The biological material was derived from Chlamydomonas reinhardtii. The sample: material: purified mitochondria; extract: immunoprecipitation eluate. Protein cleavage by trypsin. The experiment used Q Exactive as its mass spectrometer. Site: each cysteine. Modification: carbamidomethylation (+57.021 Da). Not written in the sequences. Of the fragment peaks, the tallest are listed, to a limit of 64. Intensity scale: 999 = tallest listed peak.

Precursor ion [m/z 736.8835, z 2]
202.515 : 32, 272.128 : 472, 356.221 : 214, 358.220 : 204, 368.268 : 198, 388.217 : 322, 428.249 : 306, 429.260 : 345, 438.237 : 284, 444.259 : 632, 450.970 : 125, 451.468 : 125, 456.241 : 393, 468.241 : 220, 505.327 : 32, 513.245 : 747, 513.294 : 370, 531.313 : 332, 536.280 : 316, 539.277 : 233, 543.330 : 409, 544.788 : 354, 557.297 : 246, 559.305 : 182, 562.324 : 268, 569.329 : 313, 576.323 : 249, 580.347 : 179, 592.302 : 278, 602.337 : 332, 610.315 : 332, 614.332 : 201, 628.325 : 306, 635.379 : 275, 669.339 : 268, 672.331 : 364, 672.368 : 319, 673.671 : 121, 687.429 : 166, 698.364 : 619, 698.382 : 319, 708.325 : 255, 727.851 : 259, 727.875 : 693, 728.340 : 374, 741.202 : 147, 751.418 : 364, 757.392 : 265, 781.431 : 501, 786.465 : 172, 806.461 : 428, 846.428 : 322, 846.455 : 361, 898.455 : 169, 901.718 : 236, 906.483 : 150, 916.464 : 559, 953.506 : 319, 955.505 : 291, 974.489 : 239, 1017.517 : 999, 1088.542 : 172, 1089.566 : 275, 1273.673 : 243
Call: EAALATAFGKPIHM[Oxidation]
Assignment confidence: 0.99
PTMs: oxidation on M14
Molecular formula: C66H105N17O19S
Precursor error: +2.1 ppm
Intensity explained: 39%
Backbone bonds with an ion: 8 of 13
Protein match: Dihydrolipoyl dehydrogenase (CHLRE_18g749847v5, A8J1T4)
Residues: 489-502
Protein's organism: Chlamydomonas reinhardtii
Precursor neutral mass: 1471.752 Da
Fragment assignments:
b3 272.128
a5 428.249
b5-H2O 438.237
b5 456.241
y4 513.245
b6-H2O 539.277
y10++ 544.788
b6 557.297
b7-H2O 610.315
b7 628.325
y13++ 672.368
y6 698.364
parent-H2O++ 727.875
b8-H2O 757.392
y7-CH4SO 781.431
y8 916.464
y9 1017.517
y10 1088.542